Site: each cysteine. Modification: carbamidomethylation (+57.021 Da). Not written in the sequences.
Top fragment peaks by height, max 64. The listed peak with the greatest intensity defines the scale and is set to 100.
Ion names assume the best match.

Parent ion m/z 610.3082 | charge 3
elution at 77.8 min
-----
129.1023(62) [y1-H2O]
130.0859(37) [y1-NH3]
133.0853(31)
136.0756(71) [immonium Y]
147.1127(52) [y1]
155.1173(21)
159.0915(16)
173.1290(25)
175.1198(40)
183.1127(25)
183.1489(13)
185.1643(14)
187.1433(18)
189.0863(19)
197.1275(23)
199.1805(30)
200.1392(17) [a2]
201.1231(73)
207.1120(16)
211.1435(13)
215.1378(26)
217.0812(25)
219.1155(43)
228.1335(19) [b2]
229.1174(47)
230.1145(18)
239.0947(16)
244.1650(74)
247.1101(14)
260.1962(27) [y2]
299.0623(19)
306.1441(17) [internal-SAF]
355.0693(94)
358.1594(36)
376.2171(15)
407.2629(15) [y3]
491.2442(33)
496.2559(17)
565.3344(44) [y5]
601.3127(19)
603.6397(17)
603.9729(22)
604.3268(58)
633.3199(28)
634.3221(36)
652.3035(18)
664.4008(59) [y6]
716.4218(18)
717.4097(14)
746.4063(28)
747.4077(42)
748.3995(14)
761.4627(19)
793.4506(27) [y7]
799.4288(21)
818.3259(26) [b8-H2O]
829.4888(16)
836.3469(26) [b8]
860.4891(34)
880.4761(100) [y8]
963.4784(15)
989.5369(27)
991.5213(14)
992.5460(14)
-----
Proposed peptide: QVYEGGDSISEVSAFIK (highly likely)
Elemental formula: C81H125N19O29; Calculated mass: 1827.8891 Da; Precursor error: +7.5 ppm; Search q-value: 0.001; Protein match: Protein disulfide-isomerase (A0A7M7G183); Protein positions: 219-235; Precursor neutral mass: 1827.903 Da; Residues the ladder does not order: Q1-V2, Y3-S8, S13-A14

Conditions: The sample derives from Nasonia vitripennis. Proteins were subjected to digestion with trypsin. Acquisition was done on Q Exactive HF.